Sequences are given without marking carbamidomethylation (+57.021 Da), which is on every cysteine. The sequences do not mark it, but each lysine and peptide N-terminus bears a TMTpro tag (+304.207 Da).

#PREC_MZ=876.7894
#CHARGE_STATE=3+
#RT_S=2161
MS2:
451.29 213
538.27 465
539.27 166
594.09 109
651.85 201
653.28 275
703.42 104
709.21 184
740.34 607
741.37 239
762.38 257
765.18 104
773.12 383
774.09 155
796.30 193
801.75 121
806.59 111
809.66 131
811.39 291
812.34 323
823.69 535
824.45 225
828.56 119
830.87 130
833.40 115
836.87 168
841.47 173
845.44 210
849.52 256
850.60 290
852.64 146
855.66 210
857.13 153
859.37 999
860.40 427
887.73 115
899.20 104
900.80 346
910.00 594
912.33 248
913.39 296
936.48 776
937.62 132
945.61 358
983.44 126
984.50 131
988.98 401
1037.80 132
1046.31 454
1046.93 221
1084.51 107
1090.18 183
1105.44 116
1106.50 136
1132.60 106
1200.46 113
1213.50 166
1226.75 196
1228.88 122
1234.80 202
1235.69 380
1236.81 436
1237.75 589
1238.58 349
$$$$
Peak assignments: 451.29 is y1, 538.27 is y2, 539.27 is y2 M+1, 653.28 is y3, 740.34 is y4, 741.37 is y4 M+1, 762.38 is y12++, 773.12 is b11++, 811.39 is y5, 823.69 is b12++, 859.37 is b13++, 912.33 is y6, 913.39 is y15++, 983.44 is y7, 988.98 is b16++, 1046.31 is b17++, 1084.51 is y8, 1105.44 is b7, 1213.50 is y9
Sequence: MRPNSNTPVNETATASDSK
Certainty: firm
Modified residues: only the fixed ones
Theoretical neutral mass: 2627.3470 Da
Share of listed intensity explained: 39%
Bonds covered: 11 of 18
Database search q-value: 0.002
Protein match: Zinc finger protein 609 (ZNF609, O15014)
Location: 375-393
Protein's organism: Homo sapiens
Order not shown by the fragments: M1-N4, S5-T7, P8-N10

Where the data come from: The sample originates from Homo sapiens. Peptides were produced with trypsin as the protease. Spectra were recorded on Orbitrap Eclipse using CID fragmentation. Fragment m/z values are accurate only to about 0.5.